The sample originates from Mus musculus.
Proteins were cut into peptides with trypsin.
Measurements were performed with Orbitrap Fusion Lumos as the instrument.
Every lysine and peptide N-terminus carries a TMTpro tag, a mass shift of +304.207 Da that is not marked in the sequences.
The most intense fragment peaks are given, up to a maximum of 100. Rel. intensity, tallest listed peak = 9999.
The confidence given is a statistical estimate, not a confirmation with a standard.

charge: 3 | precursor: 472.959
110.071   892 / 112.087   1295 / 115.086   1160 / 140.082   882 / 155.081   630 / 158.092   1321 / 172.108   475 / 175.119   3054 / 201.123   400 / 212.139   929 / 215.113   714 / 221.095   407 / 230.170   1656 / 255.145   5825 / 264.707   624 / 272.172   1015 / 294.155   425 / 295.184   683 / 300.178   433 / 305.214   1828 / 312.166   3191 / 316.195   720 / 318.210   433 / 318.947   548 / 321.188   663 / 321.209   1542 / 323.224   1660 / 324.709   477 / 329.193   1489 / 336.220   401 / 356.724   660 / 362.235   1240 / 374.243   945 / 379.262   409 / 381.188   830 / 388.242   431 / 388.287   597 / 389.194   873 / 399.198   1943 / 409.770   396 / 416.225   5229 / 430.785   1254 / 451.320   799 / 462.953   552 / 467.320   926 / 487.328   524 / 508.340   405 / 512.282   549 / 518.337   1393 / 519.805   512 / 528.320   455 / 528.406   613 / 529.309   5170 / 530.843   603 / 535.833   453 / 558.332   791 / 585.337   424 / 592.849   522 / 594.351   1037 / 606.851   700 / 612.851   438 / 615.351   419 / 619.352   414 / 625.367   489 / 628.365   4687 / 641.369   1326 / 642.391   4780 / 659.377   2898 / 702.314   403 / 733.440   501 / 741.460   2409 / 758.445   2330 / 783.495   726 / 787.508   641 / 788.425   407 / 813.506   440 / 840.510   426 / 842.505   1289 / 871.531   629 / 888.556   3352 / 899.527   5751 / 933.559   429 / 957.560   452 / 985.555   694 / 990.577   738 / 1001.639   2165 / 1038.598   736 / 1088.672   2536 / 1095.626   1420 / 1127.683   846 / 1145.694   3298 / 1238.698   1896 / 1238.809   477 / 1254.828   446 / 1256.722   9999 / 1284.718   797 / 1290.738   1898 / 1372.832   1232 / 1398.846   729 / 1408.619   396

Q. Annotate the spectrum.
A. imm(R-NH3) = 112.087, internal GP = 155.081, y1-NH3 = 158.092, y1 = 175.119, internal TV = 201.123, y2-NH3 = 255.145, y2 = 272.172, cleaved tag = 305.214, y3-NH3 = 312.166, y3 = 329.193, b1 = 362.235, b5²⁺ = 388.242, y4-NH3 = 399.198, y4 = 416.225, y5-NH3 = 512.282, b2 = 518.337, y10-NH3²⁺ = 519.805, y10²⁺ = 528.320, y5 = 529.309, b8-H2O²⁺ = 535.833, b3-NH3 = 558.332, y6-NH3 = 625.367, y6 = 642.391, b4-NH3 = 659.377, y7 = 741.460, b5-NH3 = 758.445, y8 = 842.505, b6-NH3 = 871.531, b6 = 888.556, y9 = 899.527, b7 = 1001.639, y10-NH3 = 1038.598, b8 = 1088.672, b9-H2O = 1127.683, b9 = 1145.694

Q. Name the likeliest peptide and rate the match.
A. GRGTVLLSGPR
Match confidence: 99%